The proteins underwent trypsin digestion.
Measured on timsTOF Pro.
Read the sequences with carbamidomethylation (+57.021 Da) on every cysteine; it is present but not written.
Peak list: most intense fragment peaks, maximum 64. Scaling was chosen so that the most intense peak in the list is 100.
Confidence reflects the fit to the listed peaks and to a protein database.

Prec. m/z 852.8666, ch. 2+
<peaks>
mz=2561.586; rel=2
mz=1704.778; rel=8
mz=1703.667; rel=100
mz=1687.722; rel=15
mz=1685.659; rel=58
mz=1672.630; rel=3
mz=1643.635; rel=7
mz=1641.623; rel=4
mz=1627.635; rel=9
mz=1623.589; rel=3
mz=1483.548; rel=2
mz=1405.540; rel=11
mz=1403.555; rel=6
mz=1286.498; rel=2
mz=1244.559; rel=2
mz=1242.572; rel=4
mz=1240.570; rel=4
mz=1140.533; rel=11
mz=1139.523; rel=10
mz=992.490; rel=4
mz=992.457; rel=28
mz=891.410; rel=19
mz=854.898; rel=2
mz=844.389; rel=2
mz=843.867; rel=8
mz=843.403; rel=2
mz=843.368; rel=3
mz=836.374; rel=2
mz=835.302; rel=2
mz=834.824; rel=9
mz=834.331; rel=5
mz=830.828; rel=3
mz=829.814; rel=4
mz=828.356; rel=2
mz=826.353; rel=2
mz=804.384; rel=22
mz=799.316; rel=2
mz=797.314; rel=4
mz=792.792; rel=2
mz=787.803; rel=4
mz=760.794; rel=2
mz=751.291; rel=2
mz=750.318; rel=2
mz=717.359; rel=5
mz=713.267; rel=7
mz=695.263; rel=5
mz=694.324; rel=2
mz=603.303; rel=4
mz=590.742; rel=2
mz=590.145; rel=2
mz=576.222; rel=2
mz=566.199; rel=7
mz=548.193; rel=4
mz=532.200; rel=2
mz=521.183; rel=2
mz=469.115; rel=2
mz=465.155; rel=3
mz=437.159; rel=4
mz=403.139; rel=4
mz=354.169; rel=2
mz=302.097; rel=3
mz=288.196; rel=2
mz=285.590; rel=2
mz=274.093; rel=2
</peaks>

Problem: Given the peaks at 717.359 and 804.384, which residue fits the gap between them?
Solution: The peaks are 87.025 apart, matching serine (S) with residue mass 87.032.

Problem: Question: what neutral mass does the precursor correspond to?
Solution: Neutral mass = 2 × (m/z − 1.00728) = 1703.719 Da.

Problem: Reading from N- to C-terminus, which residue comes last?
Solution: Arginine (R).

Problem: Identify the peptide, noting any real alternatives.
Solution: {"GDEYTFTSSNAEDIR": "very strong, 99%"}

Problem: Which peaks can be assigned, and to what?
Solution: 288.196: y2, 603.303: y5, 717.359: y6, 804.384: y7, 891.410: y8, 992.457: y9, 1139.523: y10, 1240.570: y11, 302.097: b3, 465.155: b4, 566.199: b5, 713.267: b6, 548.193: b5-H2O, 695.263: b6-H2O, 843.867: prec-H2O²⁺, 1140.533: y10+i

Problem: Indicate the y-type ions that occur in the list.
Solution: y2, y5, y6, y7, y8, y9, y10 and y11.

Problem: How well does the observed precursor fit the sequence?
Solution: Error in ppm: -5.2 (calculated m/z 852.8710).

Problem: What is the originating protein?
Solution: Unconventional myosin-VIIa (Myo7a, P97479), residues 1577 to 1591.

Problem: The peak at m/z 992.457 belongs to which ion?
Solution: The signal at m/z 992.457 is annotated y9: the last 9 residues (TSSNAEDIR), charge 1+.